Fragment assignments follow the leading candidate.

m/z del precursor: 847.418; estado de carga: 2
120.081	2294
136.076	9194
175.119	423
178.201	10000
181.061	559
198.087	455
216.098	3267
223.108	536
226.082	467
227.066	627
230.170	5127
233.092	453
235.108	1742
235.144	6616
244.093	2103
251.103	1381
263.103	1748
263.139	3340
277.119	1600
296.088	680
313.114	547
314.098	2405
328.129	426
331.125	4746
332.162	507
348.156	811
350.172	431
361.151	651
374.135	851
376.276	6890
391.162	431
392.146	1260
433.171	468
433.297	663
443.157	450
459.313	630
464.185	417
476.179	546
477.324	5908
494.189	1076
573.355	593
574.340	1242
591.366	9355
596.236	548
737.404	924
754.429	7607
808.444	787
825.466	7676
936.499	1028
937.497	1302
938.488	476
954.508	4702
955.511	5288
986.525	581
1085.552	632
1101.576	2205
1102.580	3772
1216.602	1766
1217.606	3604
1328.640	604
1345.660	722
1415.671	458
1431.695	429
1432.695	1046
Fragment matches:
376.276  y1 +K[TMT6plex]
477.324  y2 +T
591.366  y3 +N
754.429  y4 +Y
825.466  y5 +A
954.508  y6 +E
1101.576  y7 +F
1216.602  y8 +D
1431.695  y10 +SQ
263.139  b2 +VY
350.172  b3 +S
459.313  y2-H2O
573.355  y3-H2O
574.340  y3-NH3
737.404  y4-NH3
808.444  y5-NH3
936.499  y6-H2O
332.162  b3-H2O
235.144  a2
198.087  int. SQ-H2O
216.098  int. SQ
223.108  int. YS-CO
233.092  int. YS-H2O
235.108  int. AY
244.093  int. QD
251.103  int. YS
263.103  int. DF
277.119  int. FE
313.114  int. SQD-H2O
331.125  int. SQD
348.156  int. FEA
374.135  int. DFE-H2O
391.162  int. QDF
392.146  int. DFE
494.189  int. YSQD
120.081  imm(F)
136.076  imm(Y)
230.170  whole tag
955.511  y6 isotope
Likeliest peptide: VYSQDFEAYNTK[TMT6plex]
Confidence: 99%
PTMs: a TMT 6/10/11-plex tag on K12 | Calculated mass: 1692.8198 Da | Matched intensity: 77% | Backbone bonds with an ion: 10 of 11 | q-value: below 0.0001 | Protein: Apolipoprotein B-100 (Apob, E9Q414) | Residues: 1992-2003 | Organism: Mus musculus | Observed mass: 1692.821 Da | Order not fixed by the main ion series: V1-Y2

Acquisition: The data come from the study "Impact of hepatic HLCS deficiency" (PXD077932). Origin (species): Mus musculus. Sample details: run type: fraction series; material: liver; genotype: Hlcs floxed; time: 24 h fasted; tmt mix: eGFP-injected control and iCre-injected Hlcs liver knockout; fraction: 21. For digestion, trypsin was used. Spectra from Orbitrap Fusion Lumos, fragmentation method HCD.